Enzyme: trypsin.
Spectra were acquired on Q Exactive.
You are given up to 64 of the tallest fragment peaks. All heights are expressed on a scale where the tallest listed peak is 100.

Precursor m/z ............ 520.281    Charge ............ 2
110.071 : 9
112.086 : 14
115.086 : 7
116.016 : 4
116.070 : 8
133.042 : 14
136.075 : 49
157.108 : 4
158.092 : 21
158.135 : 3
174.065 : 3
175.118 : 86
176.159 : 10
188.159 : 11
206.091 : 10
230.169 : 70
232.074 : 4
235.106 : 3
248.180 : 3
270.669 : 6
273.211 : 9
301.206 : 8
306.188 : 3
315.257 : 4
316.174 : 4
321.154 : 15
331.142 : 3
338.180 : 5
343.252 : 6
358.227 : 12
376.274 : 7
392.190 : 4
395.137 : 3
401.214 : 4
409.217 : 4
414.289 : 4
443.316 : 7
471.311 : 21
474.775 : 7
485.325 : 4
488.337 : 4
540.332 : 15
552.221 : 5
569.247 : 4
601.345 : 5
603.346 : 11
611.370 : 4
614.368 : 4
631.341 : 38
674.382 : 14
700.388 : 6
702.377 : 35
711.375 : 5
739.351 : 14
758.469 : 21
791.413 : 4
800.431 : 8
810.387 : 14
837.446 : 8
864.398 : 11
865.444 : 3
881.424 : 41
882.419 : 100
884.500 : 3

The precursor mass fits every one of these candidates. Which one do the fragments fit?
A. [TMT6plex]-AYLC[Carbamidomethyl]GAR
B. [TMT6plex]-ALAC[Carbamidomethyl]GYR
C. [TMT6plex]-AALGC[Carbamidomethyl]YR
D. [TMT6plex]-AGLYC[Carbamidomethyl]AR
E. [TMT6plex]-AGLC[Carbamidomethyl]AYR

Choice E ([TMT6plex]-AGLC[Carbamidomethyl]AYR). b and y ions that find a matching peak: 4 for A, 8 for B, 7 for C, 7 for D and 11 for E.

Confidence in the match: 0.99
Fragment ions:
  175.118 y1+
  230.169 intact tag
  136.075 imm. Y
  631.341 b4+
  702.377 b5+
  158.092 y1-NH3+
  471.311 b3+
  321.154 y2-NH3+
  674.382 a5+
  112.086 imm. R-NH3
  133.042 imm. C(cam)
  739.351 y6+
  358.227 b2+
  603.346 a4+
  273.211 a1+
  837.446 a6+
  301.206 b1+
  443.316 a3+
  552.221 y4-NH3+
  338.180 y2+
  392.190 y3-NH3+
  232.074 internal C[Carbamidomethyl]A
  157.108 y1-H2O+
  569.247 y4+
  409.217 y3+
  865.444 b6+
  331.142 internal GLC[Carbamidomethyl]
  235.106 internal AY
  395.137 internal C[Carbamidomethyl]AY